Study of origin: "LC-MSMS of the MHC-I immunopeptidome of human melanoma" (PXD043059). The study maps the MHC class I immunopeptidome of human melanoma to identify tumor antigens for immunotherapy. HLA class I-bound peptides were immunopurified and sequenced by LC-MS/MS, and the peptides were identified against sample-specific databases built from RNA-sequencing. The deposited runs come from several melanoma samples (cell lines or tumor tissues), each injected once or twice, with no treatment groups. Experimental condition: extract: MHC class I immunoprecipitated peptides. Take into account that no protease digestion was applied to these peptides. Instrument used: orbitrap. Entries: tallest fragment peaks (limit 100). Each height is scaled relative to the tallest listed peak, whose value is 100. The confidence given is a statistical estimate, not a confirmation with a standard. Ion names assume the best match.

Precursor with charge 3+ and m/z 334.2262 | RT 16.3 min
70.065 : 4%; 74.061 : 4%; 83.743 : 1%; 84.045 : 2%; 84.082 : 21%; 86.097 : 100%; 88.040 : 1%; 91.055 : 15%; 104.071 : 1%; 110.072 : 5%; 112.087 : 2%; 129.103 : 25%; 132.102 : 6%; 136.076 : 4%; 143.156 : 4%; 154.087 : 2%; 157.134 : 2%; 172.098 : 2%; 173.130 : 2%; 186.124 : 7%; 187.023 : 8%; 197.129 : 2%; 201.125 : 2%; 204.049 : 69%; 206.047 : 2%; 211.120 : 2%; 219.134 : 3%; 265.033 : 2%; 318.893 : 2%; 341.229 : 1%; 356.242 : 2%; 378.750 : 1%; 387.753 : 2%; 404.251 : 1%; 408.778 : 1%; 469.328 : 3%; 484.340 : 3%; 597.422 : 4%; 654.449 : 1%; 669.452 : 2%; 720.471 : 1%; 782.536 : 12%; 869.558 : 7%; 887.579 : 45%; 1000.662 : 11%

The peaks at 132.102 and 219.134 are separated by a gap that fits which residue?
Taking the difference yields 87.032, in agreement with serine (S), residue mass 87.032.

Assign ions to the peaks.
ion	m/z
y1 +L	132.102
y2 +S	219.134
y4 +GK	404.251
y7++ +RKK	408.778
y8 +A	887.579
b3 +LAR	341.229
b4 +K	469.328
b5 +K	597.422
b6 +G	654.449
b7 +K	782.536
b8 +S	869.558
y2-H2O	201.125
a2	157.134
precursor	1000.662
int. KG	186.124
int. ARK	356.242
int. ARKK	484.340
immonium K-NH3	84.082
immonium L/I	86.097
immonium R-NH3	112.087

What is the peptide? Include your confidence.
LARKKGKSL
Conf.: 99%